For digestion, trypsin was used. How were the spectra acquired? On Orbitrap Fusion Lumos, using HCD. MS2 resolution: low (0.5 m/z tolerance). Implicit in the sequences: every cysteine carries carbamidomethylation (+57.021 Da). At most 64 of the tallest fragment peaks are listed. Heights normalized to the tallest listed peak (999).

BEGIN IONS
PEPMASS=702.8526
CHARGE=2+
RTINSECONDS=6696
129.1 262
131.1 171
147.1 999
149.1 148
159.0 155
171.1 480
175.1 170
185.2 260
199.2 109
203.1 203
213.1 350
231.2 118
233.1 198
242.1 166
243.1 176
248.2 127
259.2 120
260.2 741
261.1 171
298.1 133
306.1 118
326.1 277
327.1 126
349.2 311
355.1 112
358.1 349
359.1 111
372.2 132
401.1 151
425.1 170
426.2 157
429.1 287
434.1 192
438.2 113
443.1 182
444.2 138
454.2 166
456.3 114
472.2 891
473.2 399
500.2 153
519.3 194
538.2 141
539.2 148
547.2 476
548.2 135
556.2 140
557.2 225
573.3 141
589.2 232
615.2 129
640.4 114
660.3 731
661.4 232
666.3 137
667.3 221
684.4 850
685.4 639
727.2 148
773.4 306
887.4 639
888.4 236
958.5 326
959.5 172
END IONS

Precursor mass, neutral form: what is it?
It is 1403.691 Da, since (m/z − 1.00728) × 2 gives that value.

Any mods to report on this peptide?
The answer is no.

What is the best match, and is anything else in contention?
EMDAANILLQMR, 99%

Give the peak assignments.
y1 175.1, y2 306.1, y3 434.1, y4 547.2, y5 660.3, y6 773.4, y7 887.4, y8 958.5, b3-H2O 358.1, b4-H2O 429.1, b5-H2O 500.2, b6-NH3 615.2, b7-H2O 727.2, a2 233.1, b3-H2O 13C 359.1, y4 13C 548.2, y5 13C 661.4, y7 13C 888.4, y8 13C 959.5

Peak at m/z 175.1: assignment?
m/z 175.1 represents y1, namely the last residue (R), charge 1+.

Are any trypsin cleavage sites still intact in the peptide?
It has none.

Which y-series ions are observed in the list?
y1, y2, y3, y4, y5, y6, y7 and y8.